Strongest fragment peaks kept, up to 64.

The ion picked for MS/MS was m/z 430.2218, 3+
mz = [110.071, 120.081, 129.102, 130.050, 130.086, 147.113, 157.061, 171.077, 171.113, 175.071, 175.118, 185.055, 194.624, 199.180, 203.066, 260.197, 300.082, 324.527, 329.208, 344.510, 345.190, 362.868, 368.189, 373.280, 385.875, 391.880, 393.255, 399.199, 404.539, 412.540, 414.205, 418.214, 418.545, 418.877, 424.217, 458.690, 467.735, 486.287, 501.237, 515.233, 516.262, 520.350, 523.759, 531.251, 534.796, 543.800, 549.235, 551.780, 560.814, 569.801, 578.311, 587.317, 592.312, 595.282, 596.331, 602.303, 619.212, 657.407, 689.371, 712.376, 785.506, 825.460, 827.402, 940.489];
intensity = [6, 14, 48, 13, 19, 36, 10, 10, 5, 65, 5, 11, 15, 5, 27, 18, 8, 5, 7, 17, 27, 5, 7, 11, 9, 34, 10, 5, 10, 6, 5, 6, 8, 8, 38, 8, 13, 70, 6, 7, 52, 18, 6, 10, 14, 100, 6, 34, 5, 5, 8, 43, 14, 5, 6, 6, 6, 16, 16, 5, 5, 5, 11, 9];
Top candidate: DSDGEKHFLIK (99%)
Modifications: none; Molecular formula: C57H89N15O19; Calculated monoisotopic mass: 1287.6459 Da; Precursor error: -1.8 ppm; Share of listed intensity explained: 63%; Cleavages seen: 9 of 10; Order not fixed by the main ion series: G4-E5
Annotated peaks: y9^2+ = 543.800 | y8^2+ = 486.287 | a2 = 175.071 | y1-H2O = 129.102 | y10^2+ = 587.317 | prec-H2O^3+ = 424.217 | y1 = 147.113 | y10^3+ = 391.880 | b2 = 203.066 | y1-NH3 = 130.086 | y4 = 520.350 | y2 = 260.197 | y5 = 657.407 | y9-H2O^2+ = 534.796 | immonium F = 120.081 | b2-H2O = 185.055 | y3 = 373.280 | y6^2+ = 393.255 | y10-H2O^2+ = 578.311 | b8^2+ = 458.690 | b3-H2O = 300.082 | b9^2+ = 515.233 | y5^2+ = 329.208 | immonium H = 110.071 | y8^3+ = 324.527 | y6 = 785.506 | y9^3+ = 362.868

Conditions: Experimental condition: run type: standard. Fragmentation was carried out by HCD. No biological sample was used; the peptides were synthesised.